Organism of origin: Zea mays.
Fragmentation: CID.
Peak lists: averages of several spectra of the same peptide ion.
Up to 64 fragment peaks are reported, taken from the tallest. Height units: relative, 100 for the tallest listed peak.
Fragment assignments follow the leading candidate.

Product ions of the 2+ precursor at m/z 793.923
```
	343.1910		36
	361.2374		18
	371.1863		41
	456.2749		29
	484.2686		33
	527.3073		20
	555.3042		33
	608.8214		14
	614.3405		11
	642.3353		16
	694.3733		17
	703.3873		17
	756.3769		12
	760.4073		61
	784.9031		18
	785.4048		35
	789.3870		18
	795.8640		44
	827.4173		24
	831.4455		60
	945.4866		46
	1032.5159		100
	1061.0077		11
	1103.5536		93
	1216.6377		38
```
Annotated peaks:
ion	m/z
y3	361.2374
y7	703.3873
y8	760.4073
y9	831.4455
y10	945.4866
y11	1032.5159
y12	1103.5536
y13	1216.6377
y13^2+	608.8214
b4	371.1863
b5	484.2686
b6	555.3042
b7	642.3353
b8	756.3769
b9	827.4173
a4	343.1910
a5	456.2749
a6	527.3073
a7	614.3405
parent-18^2+	784.9031
parent-17^2+	785.4048
Proposed peptide: AEGLLASNAGGEGVTLK
Certainty: 0.99
Not ruled out: none found
Mods: none
Chemical formula: C67H115N19O25
Calculated monoisotopic mass: 1585.8312 Da
Backbone bonds with an ion: 8 of 16